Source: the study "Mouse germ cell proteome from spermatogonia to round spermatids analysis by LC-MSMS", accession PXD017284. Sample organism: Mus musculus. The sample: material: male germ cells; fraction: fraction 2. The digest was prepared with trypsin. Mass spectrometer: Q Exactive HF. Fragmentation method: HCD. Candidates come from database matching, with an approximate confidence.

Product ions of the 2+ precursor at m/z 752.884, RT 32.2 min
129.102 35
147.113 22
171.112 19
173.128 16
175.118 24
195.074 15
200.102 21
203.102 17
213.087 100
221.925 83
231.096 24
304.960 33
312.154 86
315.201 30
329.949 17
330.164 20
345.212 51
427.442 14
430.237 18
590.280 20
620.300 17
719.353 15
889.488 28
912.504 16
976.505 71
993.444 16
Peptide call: ETVAQSGLVM[Oxidation]QPTK, 0.99
Chemical formula: C63H109N17O23S | Intensity explained: 62% | Bonds covered: 7 of 13 | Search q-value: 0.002 | Observed mass: 1503.753 Da | Order taken from the database: E1-T2, A4-Q5, G7-V9, M10-Q11, P12-T13
Peak labels:
129.10 → y(1)-H2O
147.11 → y(1)
171.11 → VA internal
200.10 → AQ internal
203.10 → a(2)
213.09 → b(2)-H2O
231.10 → b(2)
312.15 → b(3)-H2O
330.16 → b(3)
345.21 → y(3)
620.30 → y(5)
889.49 → y(8)
976.51 → y(9)